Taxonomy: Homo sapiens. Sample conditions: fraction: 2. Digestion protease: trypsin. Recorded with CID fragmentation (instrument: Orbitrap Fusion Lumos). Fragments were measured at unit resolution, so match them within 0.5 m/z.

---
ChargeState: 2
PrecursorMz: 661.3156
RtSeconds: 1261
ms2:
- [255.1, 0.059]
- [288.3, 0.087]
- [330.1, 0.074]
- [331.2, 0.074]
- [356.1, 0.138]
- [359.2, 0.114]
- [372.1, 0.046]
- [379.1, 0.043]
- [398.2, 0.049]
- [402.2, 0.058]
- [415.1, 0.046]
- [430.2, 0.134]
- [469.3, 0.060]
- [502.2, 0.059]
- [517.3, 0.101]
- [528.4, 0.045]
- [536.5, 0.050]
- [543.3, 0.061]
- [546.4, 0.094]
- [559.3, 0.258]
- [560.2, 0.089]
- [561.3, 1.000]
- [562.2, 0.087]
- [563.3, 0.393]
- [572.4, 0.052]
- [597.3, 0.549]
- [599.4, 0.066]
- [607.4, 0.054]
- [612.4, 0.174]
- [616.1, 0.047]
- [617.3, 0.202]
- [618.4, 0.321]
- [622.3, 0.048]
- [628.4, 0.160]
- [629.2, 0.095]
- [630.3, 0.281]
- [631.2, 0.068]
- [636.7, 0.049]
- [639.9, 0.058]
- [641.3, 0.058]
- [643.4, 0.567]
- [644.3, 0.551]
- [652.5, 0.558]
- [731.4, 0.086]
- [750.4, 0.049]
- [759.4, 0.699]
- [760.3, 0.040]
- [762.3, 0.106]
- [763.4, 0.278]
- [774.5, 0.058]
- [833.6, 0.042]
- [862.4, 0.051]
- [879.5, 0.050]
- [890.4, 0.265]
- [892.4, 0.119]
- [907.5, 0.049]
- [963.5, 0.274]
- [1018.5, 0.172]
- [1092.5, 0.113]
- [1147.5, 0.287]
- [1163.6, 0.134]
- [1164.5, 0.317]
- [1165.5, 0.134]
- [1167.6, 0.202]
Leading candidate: [+229.1629]-EAEAEMQER, near certain
Mods: a TMT 6/10/11-plex tag on the N-terminus | Chemical formula: C50[13C]4H89N14[15N]O21S | Theoretical neutral mass: 1320.6183 Da | Precursor mass error: -1.2 ppm | Cleavages seen: 8 of 8 | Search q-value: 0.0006 | Protein's organism: Homo sapiens
Peaks accounted for: b1 at 359.2, a2 at 402.2, b2 at 430.2, b3 at 559.3, b3 iso1 at 560.2, y4 at 563.3, b4-18 at 612.4, b4 at 630.3, b4 iso1 at 631.2, parent-18^2 at 652.5, a5 at 731.4, b5 at 759.4, b5 iso1 at 760.3, y6 at 763.4, a6 at 862.4, b6 at 890.4, y7 at 892.4, y8 at 963.5, b7 at 1018.5, b8 at 1147.5